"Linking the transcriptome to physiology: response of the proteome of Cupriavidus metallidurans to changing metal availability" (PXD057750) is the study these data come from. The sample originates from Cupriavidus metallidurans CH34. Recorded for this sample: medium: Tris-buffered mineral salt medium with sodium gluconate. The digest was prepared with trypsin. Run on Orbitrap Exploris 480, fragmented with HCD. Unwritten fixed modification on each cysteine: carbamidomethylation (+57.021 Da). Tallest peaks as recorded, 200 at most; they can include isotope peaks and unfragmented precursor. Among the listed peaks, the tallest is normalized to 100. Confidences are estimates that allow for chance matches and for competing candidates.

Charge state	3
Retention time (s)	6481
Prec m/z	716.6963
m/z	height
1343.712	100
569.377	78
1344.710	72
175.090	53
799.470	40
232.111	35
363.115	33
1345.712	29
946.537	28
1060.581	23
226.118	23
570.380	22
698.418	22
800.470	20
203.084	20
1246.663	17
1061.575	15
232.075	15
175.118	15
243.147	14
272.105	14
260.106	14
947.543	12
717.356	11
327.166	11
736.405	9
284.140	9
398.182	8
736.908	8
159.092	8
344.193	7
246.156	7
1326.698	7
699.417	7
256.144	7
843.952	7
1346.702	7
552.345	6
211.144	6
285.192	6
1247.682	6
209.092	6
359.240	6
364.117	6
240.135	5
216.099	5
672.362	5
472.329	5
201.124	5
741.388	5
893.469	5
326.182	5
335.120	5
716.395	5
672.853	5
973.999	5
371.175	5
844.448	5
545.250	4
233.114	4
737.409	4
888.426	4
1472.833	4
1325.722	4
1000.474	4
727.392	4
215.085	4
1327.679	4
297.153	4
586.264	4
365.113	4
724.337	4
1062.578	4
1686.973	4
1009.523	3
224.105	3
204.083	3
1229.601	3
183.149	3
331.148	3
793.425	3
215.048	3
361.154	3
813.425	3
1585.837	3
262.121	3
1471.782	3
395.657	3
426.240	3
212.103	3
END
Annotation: 175.12 -> y1+, 246.16 -> y2+, 359.24 -> y3+, 472.33 -> y4+, 569.38 -> y5+, 285.19 -> y5++, 698.42 -> y6+, 799.47 -> y7+, 946.54 -> y8+, 1060.58 -> y9+, 1246.66 -> y10+, 1343.71 -> y11+, 672.36 -> y11++, 1471.78 -> y12+, 736.41 -> y12++, 1585.84 -> y13+, 793.43 -> y13++, 843.95 -> y14++, 203.08 -> b2+, 363.12 -> b3+, 552.35 -> y5-NH3+, 1326.70 -> y11-NH3+, 727.39 -> y12-H2O++, 175.09 -> a2+, 335.12 -> a3+, 183.15 -> int PL-CO, 201.12 -> int VT, 211.14 -> int PL, 216.10 -> int TN, 232.08 -> int AC, 232.11 -> int CV-CO, 243.15 -> int NK, 256.14 -> int PW-CO, 260.11 -> int CV, 262.12 -> int NF, 284.14 -> int PW, 326.18 -> int TNK-H2O, 344.19 -> int TNK, 361.15 -> int CVT, 398.18 -> int PWN, 545.25 -> int PWNF, 159.09 -> immonium W, 233.11 -> int CV-CO isotope, 364.12 -> b3+ isotope, 570.38 -> y5+ isotope, 699.42 -> y6+ isotope, 736.91 -> y12++ isotope, 737.41 -> y12++ 2nd isotope, 800.47 -> y7+ isotope, 844.45 -> y14++ isotope, 947.54 -> y8+ isotope, 1061.58 -> y9+ isotope, 1062.58 -> y9+ 2nd isotope, 1344.71 -> y11+ isotope, 1345.71 -> y11+ 2nd isotope
Interpretation: MACVTNKPWNFTEPLLAR, probability 0.99
Share of listed intensity explained: 82%
Backbone bonds with an ion: 16 of 17
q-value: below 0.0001
Protein match: Phosphoglycolate phosphatase (cbbZ2, Q1LIH7)
Residues: 129-146
Order not fixed by the main ion series: M1-A2